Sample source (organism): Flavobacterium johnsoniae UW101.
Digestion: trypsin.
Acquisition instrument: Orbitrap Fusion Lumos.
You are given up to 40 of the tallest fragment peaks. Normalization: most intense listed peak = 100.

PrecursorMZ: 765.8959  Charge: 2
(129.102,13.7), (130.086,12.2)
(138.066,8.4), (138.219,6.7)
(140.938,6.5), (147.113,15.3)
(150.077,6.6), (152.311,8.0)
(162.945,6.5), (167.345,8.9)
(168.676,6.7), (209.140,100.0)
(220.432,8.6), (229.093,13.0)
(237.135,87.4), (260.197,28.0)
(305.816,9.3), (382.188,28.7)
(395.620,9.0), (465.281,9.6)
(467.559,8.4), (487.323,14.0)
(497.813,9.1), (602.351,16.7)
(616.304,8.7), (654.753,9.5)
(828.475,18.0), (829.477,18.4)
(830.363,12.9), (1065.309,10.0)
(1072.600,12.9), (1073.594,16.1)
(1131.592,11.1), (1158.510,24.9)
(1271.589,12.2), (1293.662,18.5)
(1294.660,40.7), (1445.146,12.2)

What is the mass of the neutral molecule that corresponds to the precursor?
By the relation M = (m/z − 1.00728) × 2, M is 1529.777 Da.

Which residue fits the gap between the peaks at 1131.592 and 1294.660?
Observed difference: 163.068. Matching residue: tyrosine (Y). Residue mass: 163.063.

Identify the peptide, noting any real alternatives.
HVYSDN[+0.9840]LVDNLIK 0.90

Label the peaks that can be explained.
  209.140 a2
  237.135 b2
  1294.660 y11
  382.188 b3-H2O
  260.197 y2
  1158.510 b10
  602.351 y5
  147.113 y1
  487.323 y4
  129.102 y1-H2O
  830.363 b7
  130.086 y1-NH3
  1271.589 b11
  1131.592 y10

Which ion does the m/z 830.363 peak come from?
The peak at m/z 830.363 is the ion b7, which here means the first 7 residues (HVYSDNL), charge 1+.